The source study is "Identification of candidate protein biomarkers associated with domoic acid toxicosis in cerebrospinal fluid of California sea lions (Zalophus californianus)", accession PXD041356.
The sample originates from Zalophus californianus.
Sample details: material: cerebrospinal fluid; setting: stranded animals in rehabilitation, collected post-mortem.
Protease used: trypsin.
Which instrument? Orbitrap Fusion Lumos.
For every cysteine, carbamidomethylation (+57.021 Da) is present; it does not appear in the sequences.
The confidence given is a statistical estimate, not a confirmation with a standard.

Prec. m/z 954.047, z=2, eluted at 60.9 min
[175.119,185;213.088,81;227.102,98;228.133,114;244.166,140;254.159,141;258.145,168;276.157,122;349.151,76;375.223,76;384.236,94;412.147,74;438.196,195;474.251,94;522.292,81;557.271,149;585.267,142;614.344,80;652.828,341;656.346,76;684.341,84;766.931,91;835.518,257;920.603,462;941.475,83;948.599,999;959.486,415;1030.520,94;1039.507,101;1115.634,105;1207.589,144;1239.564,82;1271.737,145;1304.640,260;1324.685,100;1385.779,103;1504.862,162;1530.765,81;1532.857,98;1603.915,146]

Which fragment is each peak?
mz,ion
276.157,y2
375.223,y3
522.292,y4
959.486,y8
228.133,b2
384.236,b3
835.518,b8
948.599,b9
1271.737,b12
1385.779,b13
1532.857,b14
766.931,b14(2+)
258.145,y2-H2O
941.475,y8-H2O
920.603,a9
1504.862,a14
227.102,PE internal
254.159,RP internal
438.196,PPEN internal
585.267,PPENF internal

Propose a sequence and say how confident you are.
INRPALGILPPENFVEK (99%)

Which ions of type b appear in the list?
b2, b3, b8, b9, b12, b13 and b14.